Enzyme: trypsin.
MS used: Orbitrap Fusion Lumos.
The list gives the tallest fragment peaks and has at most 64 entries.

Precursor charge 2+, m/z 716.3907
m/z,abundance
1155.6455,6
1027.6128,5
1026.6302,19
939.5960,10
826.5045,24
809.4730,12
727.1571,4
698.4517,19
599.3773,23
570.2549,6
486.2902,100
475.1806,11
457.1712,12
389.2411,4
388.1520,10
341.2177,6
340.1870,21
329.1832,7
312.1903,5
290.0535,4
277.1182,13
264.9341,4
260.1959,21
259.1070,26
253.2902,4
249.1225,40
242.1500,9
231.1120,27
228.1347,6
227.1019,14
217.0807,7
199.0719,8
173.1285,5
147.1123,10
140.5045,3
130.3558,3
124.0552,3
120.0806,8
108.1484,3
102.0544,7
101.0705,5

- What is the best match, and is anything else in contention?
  {"EFESLQVLPEIK": "high"}

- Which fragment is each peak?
  - 101.07: Q immonium
- 102.05: a1
- 120.08: F immonium
- 147.11: y1
- 199.07: internal ES-18
- 217.08: internal ES
- 227.10: internal PE
- 228.13: internal QV
- 242.15: internal LQ
- 249.12: a2
- 259.11: b2-18
- 260.20: y2
- 277.12: b2
- 329.18: internal SLQ
- 340.19: internal LPE
- 341.22: y6-17^2
- 388.15: b3-18
- 389.24: y3
- 475.18: b4-18
- 486.29: y4
- 599.38: y5
- 698.45: y6
- 809.47: y7-17
- 826.50: y7
- 939.60: y8
- 1026.63: y9
- 1155.65: y10

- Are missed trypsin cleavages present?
  Missed sites: 0.

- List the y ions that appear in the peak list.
  y1, y2, y3, y4, y5, y6, y7, y8, y9 and y10.

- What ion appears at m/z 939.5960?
  What appears at m/z 939.5960 is y8, namely the last 8 residues (LQVLPEIK), charge 1+.